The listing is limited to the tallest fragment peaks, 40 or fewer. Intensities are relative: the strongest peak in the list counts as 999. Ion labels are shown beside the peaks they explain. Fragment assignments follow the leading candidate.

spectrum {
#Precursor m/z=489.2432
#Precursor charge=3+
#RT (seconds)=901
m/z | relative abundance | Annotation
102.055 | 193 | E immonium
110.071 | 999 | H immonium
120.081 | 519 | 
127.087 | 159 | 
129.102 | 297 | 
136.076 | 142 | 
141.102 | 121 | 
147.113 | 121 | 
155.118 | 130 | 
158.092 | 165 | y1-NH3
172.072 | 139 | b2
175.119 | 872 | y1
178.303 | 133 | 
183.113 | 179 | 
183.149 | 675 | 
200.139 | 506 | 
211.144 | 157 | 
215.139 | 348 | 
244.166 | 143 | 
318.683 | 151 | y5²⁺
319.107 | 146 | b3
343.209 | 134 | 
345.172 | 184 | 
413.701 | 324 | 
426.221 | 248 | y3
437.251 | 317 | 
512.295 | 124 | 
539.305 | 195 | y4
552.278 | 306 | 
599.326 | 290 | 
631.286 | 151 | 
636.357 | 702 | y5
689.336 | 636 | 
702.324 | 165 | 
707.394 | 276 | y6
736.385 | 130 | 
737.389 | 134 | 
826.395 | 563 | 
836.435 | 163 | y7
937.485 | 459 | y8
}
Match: NGM(ox)PITEAPINHR
Chance of being right: 98%
Modified residues: oxidation on M3
Share of listed intensity explained: 40%

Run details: The sample is from Scylla paramamosain. Digestion: trypsin. Which instrument and fragmentation? Orbitrap Fusion Lumos and HCD.